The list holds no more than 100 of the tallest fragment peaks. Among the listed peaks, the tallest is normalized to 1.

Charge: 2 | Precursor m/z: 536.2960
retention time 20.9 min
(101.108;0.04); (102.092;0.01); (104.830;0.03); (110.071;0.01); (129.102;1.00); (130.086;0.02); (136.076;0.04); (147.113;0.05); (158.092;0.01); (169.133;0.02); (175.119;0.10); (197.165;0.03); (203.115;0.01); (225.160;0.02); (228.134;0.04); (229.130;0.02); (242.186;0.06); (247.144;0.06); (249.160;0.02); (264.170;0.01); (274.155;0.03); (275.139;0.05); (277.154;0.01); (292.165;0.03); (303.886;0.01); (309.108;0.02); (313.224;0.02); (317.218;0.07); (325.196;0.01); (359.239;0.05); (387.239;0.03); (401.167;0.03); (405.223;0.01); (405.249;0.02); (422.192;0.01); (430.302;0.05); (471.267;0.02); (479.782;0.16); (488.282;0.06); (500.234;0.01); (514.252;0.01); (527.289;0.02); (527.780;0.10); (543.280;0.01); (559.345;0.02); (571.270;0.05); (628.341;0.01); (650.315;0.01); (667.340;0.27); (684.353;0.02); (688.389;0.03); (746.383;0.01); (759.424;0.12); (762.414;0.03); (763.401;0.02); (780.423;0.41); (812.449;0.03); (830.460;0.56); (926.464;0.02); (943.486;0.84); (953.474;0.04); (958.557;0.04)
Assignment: KYLDSKW[Trp->Kynurenin]K [35%] / KYYEVKNK [15%] / other [50%]
Observed mass: 1070.577 Da
Annotation, assuming the first: [(129.102, "y(1)-H2O"), (943.486, "y(7)"), (780.423, "y(6)"), (667.340, "y(5)"), (527.780, "p-NH3++"), (147.113, "y(1)"), (275.139, "b(2)-NH3"), (101.108, "a(1)"), (136.076, "imm(Y)"), (292.165, "b(2)"), (387.239, "b(3)-H2O"), (762.414, "y(6)-H2O"), (274.155, "b(2)-H2O"), (130.086, "y(1)-NH3"), (926.464, "y(7)-NH3"), (249.160, "int(YL-CO)"), (527.289, "p-H2O++"), (763.401, "y(6)-NH3"), (405.249, "b(3)"), (277.154, "int(YL)"), (264.170, "a(2)"), (650.315, "y(5)-NH3")]

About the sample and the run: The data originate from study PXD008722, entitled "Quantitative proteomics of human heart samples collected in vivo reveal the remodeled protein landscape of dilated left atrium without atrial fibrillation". This sample is of Homo sapiens origin. The proteins had been digested by trypsin. Which instrument and fragmentation? Q Exactive and HCD.